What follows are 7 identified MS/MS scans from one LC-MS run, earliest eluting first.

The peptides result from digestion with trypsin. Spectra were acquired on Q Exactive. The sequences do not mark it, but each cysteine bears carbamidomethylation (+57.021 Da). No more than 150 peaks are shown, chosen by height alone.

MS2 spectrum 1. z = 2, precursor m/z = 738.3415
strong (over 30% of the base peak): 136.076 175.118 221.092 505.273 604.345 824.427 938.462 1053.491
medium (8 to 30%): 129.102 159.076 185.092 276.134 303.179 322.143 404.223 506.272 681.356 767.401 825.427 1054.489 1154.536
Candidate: YGTTDNGYVTTGAR, secure
Calculated monoisotopic mass: 1474.6688 Da
Interpreted peaks:
- Imm-Y, 136.076
- y5, 505.273
- y6, 604.345
- y8, 824.427
- y9, 938.462
- b2, 221.092
- y1, 175.118
- y10, 1053.491
- y11, 1154.536
- internal GT, 159.076
- y8 iso1, 825.427
- y3, 303.179
- y10 iso1, 1054.489
- y5 iso1, 506.272
- y4, 404.223
- y7, 767.401
- b3, 322.143

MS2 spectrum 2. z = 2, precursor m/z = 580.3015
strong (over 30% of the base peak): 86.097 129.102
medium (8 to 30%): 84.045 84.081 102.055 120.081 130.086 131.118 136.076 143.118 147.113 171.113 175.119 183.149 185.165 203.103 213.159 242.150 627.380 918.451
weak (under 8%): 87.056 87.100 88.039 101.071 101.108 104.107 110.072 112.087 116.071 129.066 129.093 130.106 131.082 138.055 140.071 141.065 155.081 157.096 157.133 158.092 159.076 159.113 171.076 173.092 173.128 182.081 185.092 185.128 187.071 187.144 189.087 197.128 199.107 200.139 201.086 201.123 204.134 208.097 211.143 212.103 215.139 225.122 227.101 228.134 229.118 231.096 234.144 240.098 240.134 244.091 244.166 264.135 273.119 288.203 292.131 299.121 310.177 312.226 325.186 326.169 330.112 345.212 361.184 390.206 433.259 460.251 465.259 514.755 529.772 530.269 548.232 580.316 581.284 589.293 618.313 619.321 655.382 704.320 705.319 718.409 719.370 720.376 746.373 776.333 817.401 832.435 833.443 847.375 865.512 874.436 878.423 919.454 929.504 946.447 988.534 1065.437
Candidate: IQTLDEVADR, secure
Calculated monoisotopic mass: 1158.5881 Da
Interpreted peaks:
- Imm-L/I, 86.097
- y1, 175.119
- y8, 918.451
- b2, 242.150
- Imm-E-H2O, 84.045
- Imm-E, 102.055
- b3-H2O, 325.186
- Imm-Q, 101.071
- b2-NH3, 225.122
- Imm-L/I iso1, 87.100
- y6, 704.320
- y8 iso1, 919.454
- y9-H2O²⁺, 514.755
- y7, 817.401
- y5, 589.293
- y4, 460.251
- y6 iso1, 705.319
- y3, 361.184
- y1-NH3, 158.092
- Imm-R-NH3, 112.087
- Imm-D, 88.039
- y2-NH3, 273.119
- b3-NH3, 326.169

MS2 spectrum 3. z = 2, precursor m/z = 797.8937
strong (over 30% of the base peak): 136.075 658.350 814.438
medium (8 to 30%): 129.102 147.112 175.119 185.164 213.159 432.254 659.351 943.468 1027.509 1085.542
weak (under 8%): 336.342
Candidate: VLYEM[Oxidation]EGVPESVAR, probable
Calculated monoisotopic mass: 1593.7709 Da
Interpreted peaks:
- y6, 658.350
- y8, 814.438
- Imm-Y, 136.075
- y6 iso1, 659.351
- b2, 213.159
- a2, 185.164
- y1, 175.119
- y4, 432.254

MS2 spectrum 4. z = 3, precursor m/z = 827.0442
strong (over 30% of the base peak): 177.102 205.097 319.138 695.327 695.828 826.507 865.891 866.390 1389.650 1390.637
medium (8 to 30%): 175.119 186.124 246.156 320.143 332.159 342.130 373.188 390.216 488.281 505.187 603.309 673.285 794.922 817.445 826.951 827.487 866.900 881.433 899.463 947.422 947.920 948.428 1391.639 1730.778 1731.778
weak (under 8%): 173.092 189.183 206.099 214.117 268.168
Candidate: GFNVPAYPEDPTTDEEKDVEAR, probable
Calculated monoisotopic mass: 2478.1187 Da
Interpreted peaks:
- y15²⁺, 865.891
- b3, 319.138
- a2, 177.102
- y15²⁺ iso1, 866.390
- b2, 205.097
- y12²⁺, 695.327
- y12²⁺ iso1, 695.828
- internal PAY, 332.159
- internal PED, 342.130
- y16²⁺ iso1, 947.920
- y15 iso1, 1731.778
- y15, 1730.778
- y1, 175.119
- internal PAYPED, 673.285
- y2, 246.156
- internal NV-CO, 186.124
- y16²⁺, 947.422
- b3 iso1, 320.143
- y16²⁺ iso2, 948.428
- internal VPA, 268.168
- b2 iso1, 206.099
- internal NV, 214.117

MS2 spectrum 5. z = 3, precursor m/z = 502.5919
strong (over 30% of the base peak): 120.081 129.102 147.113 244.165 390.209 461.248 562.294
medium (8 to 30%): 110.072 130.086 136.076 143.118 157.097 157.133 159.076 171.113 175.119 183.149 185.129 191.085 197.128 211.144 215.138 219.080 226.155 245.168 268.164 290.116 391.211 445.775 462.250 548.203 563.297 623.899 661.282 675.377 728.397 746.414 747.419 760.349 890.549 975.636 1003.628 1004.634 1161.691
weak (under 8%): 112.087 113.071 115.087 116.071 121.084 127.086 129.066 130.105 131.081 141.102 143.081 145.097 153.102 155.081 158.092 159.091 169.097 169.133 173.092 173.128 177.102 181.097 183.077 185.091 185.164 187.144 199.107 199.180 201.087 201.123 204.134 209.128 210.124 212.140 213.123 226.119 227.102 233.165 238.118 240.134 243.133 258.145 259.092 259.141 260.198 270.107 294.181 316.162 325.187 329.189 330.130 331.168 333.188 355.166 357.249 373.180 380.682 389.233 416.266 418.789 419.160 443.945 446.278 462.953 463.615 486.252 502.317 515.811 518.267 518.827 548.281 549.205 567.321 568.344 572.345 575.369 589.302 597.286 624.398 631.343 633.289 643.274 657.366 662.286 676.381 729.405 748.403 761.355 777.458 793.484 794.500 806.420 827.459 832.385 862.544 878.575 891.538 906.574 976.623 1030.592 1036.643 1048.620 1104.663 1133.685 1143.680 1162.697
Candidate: GYLIDLAELNNDR, probable
Calculated monoisotopic mass: 1504.7522 Da
Interpreted peaks:
- b5, 562.294
- y1, 175.119
- Imm-Y, 136.076
- b7, 746.414
- b5 iso1, 563.297
- b6, 675.377
- b7 iso1, 747.419
- y6, 760.349
- b7-H2O, 728.397
- y1-NH3, 158.092
- y5²⁺, 316.162
- y6²⁺, 380.682
- y6 iso1, 761.355
- b7-H2O iso1, 729.405
- b6-H2O, 657.366
- Imm-R-NH3, 112.087
- b6 iso1, 676.381

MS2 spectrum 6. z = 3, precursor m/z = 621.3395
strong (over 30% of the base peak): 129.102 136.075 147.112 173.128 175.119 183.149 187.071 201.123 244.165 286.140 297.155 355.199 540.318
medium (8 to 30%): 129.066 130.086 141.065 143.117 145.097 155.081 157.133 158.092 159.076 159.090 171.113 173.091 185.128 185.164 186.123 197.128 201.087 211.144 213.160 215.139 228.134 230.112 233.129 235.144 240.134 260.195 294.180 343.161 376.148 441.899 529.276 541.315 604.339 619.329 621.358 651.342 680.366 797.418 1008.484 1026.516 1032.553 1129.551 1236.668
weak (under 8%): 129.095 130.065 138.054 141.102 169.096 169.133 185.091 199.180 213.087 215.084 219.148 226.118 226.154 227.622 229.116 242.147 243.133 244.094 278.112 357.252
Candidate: GEVLGGLPLTQEQPAQPK, probable
Calculated monoisotopic mass: 1860.9945 Da
Interpreted peaks:
- y1-H2O, 129.102
- b2, 187.071
- y2, 244.165
- y5, 540.318
- y1, 147.112
- b3, 286.140
- internal QPA, 297.155
- y3-NH3, 355.199
- a2, 159.076
- internal LGG, 228.134
- y1-NH3, 130.086
- y9, 1026.516
- y6-NH3, 651.342
- y7, 797.418
- y11, 1236.668
- y2-H2O, 226.154

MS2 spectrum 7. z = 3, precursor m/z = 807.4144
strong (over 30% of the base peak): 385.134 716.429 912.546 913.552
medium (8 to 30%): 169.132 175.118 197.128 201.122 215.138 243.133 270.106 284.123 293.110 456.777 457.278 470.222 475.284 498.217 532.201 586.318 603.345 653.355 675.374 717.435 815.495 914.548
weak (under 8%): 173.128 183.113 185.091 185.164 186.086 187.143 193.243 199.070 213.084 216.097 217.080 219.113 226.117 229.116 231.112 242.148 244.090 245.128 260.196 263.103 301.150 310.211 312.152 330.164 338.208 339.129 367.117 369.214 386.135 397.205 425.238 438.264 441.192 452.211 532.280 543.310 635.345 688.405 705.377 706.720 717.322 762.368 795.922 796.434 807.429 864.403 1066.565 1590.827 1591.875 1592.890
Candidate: ELLSEYEFPGDDLPVIQGSALK, probable
Calculated monoisotopic mass: 2419.2159 Da
Interpreted peaks:
- y9, 912.546
- internal PGDD, 385.134
- y9 iso1, 913.552
- y7, 716.429
- internal PV-CO, 169.132
- internal PV, 197.128
- y9²⁺, 456.777
- internal PGD, 270.106
- y5, 475.284
- a2, 215.138
- y6, 603.345
- internal EY, 293.110
- b2, 243.133
- y9 iso2, 914.548
- internal PGDDL, 498.217
- y8, 815.495
- y9²⁺ iso1, 457.278
- y6-NH3, 586.318
- y7 iso1, 717.435
- y4-NH3²⁺, 201.122
- internal IQ, 242.148
- internal PGDD iso1, 386.135
- internal SE, 217.080
- b7, 864.403
- y14²⁺, 705.377
- b4-H2O, 425.238
- internal GSA, 216.097
- internal DL, 229.116
- y2, 260.196
- internal LPV, 310.211
- internal LSE, 330.164
- b3-H2O, 338.208
- internal SE-H2O, 199.070
- internal LSE-H2O, 312.152
- internal FP, 245.128
- internal QG, 186.086